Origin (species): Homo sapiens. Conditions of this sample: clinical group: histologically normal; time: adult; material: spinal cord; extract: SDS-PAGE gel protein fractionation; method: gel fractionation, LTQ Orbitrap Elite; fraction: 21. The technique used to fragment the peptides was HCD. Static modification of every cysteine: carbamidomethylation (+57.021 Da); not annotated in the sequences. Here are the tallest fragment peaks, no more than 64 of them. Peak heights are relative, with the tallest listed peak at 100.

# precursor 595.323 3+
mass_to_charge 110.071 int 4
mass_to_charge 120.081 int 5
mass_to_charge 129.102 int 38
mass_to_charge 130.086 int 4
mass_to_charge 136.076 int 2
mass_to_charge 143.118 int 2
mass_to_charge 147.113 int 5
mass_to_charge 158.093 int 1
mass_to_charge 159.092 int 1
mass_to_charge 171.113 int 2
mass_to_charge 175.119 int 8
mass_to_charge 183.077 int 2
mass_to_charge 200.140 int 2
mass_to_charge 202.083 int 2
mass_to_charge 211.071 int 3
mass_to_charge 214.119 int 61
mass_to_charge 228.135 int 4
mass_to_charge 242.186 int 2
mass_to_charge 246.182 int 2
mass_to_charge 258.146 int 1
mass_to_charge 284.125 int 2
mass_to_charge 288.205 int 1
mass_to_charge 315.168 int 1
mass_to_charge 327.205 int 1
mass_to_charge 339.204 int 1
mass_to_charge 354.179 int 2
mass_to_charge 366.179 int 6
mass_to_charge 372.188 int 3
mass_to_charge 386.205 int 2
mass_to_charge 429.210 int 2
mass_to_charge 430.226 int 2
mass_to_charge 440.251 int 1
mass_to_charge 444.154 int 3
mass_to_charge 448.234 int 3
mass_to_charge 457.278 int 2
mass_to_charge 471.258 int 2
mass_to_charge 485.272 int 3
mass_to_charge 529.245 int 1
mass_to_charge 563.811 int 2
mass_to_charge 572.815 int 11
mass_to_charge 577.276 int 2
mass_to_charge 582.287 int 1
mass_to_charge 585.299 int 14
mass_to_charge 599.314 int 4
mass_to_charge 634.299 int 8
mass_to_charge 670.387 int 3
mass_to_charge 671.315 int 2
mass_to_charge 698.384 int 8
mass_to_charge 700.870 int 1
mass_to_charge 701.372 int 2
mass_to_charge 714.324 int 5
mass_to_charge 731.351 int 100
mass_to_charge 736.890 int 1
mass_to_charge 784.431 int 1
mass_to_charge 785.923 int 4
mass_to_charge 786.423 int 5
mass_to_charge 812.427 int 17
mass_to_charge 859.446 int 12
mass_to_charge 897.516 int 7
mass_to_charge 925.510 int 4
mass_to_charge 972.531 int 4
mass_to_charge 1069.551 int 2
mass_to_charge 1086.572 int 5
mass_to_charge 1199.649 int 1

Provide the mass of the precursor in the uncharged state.
Neutral mass = 3 × (m/z − 1.00728) = 1782.947 Da.

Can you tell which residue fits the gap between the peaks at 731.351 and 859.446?
Observed difference: 128.095. Matching residue: lysine (K). Residue mass: 128.095.

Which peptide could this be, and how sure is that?
(carb)-GLVASNLNLKPGECLR - 99%

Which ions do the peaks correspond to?
143.118,int(VA-28)
158.093,y1-17
171.113,int(VA)
175.119,y1
200.140,int(NL-28)
202.083,int(SN)
214.119,b2
228.135,int(NL)
242.186,int(LK)
258.146,int(VAS)
284.125,int(PGE)
288.205,y2
315.168,int(SNL)
366.179,y6^2
372.188,int(VASN)
386.205,int(ASNL)
429.210,int(SNLN)
430.226,y7^2
444.154,int(PGEC)
448.234,y3
471.258,b5
577.276,y4
585.299,b6
634.299,y5
670.387,a7
698.384,b7
700.870,y12^2
701.372,y12^2 M+1
714.324,y6-17
731.351,y6
784.431,a8
785.923,y14^2
786.423,y14^2 M+1
812.427,b8
859.446,y7
897.516,a9
925.510,b9
972.531,y8
1069.551,y9-17
1086.572,y9
1199.649,y10

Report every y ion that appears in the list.
y1, y2, y3, y4, y5, y6, y7, y8, y9, y10, y12 and y14.

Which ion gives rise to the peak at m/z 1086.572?
The signal at m/z 1086.572 is annotated y9: the last 9 residues (NLKPGECLR), charge 1+.

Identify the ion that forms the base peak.
That's y6 at m/z 731.351, in other words the last 6 residues (PGECLR), charge 1+.